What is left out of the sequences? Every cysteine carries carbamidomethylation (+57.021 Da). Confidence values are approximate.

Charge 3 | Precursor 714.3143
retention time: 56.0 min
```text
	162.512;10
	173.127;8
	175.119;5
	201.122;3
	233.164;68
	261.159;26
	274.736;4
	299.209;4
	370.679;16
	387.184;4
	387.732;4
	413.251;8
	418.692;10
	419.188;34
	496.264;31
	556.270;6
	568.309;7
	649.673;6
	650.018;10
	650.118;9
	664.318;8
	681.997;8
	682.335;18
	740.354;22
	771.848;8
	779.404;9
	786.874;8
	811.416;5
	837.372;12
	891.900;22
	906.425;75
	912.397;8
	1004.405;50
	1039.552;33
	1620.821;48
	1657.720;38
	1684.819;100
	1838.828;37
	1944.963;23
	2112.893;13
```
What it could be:
1. FILGKNPS(+79.97)EAPS(+79.97)PM(+15.99)PSHR 90%
Modified residues: phosphorylation on S8, phosphorylation on S12 and oxidation on M14
Monoisotopic mass: 2139.9214 Da
Explained intensity: 44%
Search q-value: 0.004
Stretches of unproven order: F1-I2, L3-A10, P11-S12, P13-M14, P15-H17
Ions assigned: 175.119 = y1 | 233.164 = a2 | 261.159 = b2 | 299.209 = int. LGK | 370.679 = y6²⁺ | 413.251 = b4-H2O | 496.264 = y4 | 740.354 = y6 | 891.900 = y16-H3PO4²⁺ | 906.425 = y8-H3PO4 | 1004.405 = y8 | 1039.552 = b10-H3PO4

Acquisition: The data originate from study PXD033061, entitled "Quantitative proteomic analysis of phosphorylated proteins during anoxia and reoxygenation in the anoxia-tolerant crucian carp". The sample material stems from Carassius carassius. Sample details: material: brain; extract: phosphopeptides (TiO2 enrichment). Proteolytic enzyme: trypsin. Spectrometer: Q Exactive.